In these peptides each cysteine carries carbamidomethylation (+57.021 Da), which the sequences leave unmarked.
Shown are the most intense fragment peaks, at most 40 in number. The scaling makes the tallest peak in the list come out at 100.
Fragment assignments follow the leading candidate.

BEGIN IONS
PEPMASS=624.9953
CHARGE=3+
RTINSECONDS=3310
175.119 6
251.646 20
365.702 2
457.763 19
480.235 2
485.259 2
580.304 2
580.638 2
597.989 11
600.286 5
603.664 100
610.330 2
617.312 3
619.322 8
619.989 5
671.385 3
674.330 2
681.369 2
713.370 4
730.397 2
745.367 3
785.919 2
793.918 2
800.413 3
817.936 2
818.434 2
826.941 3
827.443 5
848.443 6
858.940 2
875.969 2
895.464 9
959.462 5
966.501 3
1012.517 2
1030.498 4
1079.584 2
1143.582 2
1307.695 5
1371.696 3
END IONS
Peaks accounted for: 175.119 [y1] | 251.646 [y4 2+] | 617.312 [y5] | 730.397 [y6] | 365.702 [y6 2+] | 457.763 [y8 2+] | 858.940 [y15 2+] | 674.330 [b5] | 745.367 [b6] | 959.462 [b8] | 480.235 [b8 2+] | 1030.498 [b9] | 1143.582 [b10] | 1371.696 [b12] | 485.259 [y4-NH3] | 600.286 [y5-NH3] | 713.370 [y6-NH3] | 1012.517 [y9-NH3] | 826.941 [y15-CH4SO 2+] | 610.330 [b5-CH4SO] | 681.369 [b6-CH4SO] | 895.464 [b8-CH4SO] | 966.501 [b9-CH4SO] | 1079.584 [b10-CH4SO] | 1307.695 [b12-CH4SO] | 603.664 [precursor-CH4SO 3+] | 619.322 [precursor-NH3 3+] | 827.443 [y15-CH4SO 2+ isotope]
ID: RM[Oxidation]LQEAVDALIDNGRR (95%)
Modifications: oxidation on M2
Formula: C76H133N27O26S
Theoretical neutral mass: 1871.9636 Da
Backbone bonds with an ion: 9 of 15

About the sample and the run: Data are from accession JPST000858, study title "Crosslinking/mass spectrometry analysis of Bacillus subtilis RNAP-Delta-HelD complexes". Conditions of this sample: organism: Bacillus subtilis; material: purified RNA polymerase complex; genotype: RNAP from helD and rpoE (delta) deletion strain; treatment: none (RNAP alone); extract: unfractionated digest (10%). Proteins were subjected to digestion with trypsin. Acquisition was done on Orbitrap Fusion Lumos.